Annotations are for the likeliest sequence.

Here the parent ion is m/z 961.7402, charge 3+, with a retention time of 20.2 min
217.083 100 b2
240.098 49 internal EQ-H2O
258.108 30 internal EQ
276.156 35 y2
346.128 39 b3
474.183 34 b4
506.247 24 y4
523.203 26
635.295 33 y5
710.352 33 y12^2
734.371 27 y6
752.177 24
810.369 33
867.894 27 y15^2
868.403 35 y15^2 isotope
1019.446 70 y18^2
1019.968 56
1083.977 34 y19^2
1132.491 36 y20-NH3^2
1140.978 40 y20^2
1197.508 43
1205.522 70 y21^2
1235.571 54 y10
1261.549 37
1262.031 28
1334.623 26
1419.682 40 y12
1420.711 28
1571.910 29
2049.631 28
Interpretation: SEEQENEDSTDAEAIDKEEVETEEK
P(correct): 0.99
Other contenders: none in contention
Modifications: none; Molecular formula: C114H179N29O58; Precursor mass error: +1.4 ppm; Explained intensity: 69%; Bond coverage: 13 of 24; Precursor neutral mass: 2882.199 Da; Order taken from the database: S1-E2, D8-T10, D11-E13, A14-I15, D16-E19, T22-E23, E24-K25

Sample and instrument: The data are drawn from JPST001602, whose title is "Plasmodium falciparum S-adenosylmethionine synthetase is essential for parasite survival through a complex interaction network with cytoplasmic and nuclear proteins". Recorded for this sample: organism: Plasmodium falciparum; strain: NF54; extract: streptavidin pull-down of biotinylated proteins; method: nanoLC-MS/MS Orbitrap Exploris 480 DDA positive mode. Digest: trypsin. The peptide ions were fragmented by HCD.